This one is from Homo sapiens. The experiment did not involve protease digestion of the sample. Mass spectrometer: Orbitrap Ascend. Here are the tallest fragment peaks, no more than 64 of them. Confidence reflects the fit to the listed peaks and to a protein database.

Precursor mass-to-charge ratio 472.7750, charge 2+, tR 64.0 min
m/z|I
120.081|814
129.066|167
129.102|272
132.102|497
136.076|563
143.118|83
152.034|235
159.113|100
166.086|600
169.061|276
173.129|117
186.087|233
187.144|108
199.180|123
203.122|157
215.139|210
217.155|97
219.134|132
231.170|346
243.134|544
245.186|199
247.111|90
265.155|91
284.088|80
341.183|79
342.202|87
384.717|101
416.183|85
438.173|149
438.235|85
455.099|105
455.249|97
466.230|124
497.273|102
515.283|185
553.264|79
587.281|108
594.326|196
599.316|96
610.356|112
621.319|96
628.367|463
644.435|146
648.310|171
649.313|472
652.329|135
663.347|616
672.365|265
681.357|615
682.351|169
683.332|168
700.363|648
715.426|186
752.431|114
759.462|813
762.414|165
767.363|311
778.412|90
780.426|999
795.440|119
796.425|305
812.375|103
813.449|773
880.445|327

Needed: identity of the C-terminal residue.
Leucine or isoleucine, L/I.

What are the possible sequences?
GQDGKTLLI 0.99

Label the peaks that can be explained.
132.102 (y1+), 245.186 (y2+), 644.435 (y6+), 759.462 (y7+), 186.087 (b2+), 587.281 (b6+), 700.363 (b7+), 813.449 (b8+), 169.061 (b2-NH3+), 284.088 (b3-NH3+), 682.351 (b7-H2O+), 683.332 (b7-NH3+), 795.440 (b8-H2O+), 796.425 (b8-NH3+), 672.365 (a7+)

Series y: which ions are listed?
y1, y2, y6 and y7.

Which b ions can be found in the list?
b2, b6, b7 and b8.

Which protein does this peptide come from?
A-kinase anchor protein 11 (AKAP11, Q9UKA4), residues 1804 to 1812.